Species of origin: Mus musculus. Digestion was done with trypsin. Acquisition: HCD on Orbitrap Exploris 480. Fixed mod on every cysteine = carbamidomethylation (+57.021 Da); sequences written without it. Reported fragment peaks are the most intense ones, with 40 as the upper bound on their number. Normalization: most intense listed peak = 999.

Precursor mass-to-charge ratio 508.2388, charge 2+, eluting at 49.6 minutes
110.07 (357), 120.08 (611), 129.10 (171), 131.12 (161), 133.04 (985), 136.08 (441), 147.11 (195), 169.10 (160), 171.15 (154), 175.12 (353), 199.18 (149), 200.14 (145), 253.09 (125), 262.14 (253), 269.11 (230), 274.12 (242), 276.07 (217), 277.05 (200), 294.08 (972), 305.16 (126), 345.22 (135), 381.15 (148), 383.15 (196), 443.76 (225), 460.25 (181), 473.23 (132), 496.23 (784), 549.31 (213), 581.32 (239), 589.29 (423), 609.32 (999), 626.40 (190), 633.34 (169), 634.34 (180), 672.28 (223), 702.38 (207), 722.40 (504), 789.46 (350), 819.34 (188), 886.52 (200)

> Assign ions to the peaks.
* 294.08 = y2 +CD
* 269.11 = b2 +HM
* 383.15 = b3 +N
* 496.23 = b4 +L
* 609.32 = b5 +I
* 305.16 = b5^2+
* 722.40 = b6 +L
* 276.07 = y2-H2O
* 581.32 = a5
* 110.07 = immonium H
* 133.04 = immonium C(cam)

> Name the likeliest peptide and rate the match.
HMNLILCD
Chance of being right: 0.98
Alternatives: -

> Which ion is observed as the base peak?
m/z 609.32 is labelled b5, which refers to the first 5 residues (HMNLI), charge 1+.

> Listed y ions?
y2.